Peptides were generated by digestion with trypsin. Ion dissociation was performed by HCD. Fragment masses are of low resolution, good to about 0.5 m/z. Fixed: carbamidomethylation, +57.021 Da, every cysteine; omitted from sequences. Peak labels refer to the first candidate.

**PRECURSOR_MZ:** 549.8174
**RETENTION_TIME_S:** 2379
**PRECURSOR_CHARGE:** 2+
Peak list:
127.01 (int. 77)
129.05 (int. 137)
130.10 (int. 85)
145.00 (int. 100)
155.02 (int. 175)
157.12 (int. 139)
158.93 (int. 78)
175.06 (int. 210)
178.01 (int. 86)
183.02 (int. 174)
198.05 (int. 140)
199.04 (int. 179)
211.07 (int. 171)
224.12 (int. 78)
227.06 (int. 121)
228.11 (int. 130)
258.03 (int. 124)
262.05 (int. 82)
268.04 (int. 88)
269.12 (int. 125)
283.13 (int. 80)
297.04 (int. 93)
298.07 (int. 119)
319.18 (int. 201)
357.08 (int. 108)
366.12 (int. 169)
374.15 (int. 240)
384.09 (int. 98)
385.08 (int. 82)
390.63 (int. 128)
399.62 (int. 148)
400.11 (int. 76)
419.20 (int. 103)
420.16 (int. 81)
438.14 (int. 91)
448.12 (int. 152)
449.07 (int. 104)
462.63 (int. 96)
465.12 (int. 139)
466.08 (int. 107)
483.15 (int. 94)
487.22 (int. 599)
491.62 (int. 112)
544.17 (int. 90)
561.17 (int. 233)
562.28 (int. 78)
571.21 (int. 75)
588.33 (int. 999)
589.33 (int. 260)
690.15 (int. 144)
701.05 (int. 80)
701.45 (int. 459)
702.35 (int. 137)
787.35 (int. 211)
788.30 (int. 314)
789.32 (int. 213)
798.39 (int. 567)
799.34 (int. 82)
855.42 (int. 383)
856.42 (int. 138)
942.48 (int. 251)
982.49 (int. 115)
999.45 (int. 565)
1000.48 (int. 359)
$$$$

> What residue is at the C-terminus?
That is arginine (R).

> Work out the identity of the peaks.
175.06	y1 +R
374.15	y3 +QA
487.22	y4 +L
588.33	y5 +T
701.45	y6 +L
798.39	y7 +P
400.11	y7++
855.42	y8 +G
942.48	y9 +S
999.45	y10 +G
157.12	b2 +VG
228.11	y2-H2O
357.08	y3-NH3
571.21	y5-NH3
982.49	y10-NH3
283.13	b4-H2O
129.05	a2
589.33	y5 13C
702.35	y6 13C
799.34	y7 13C
856.42	y8 13C
1000.48	y10 13C

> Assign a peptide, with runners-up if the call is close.
VGSGPLTLQAR
Confidence in the match: 99%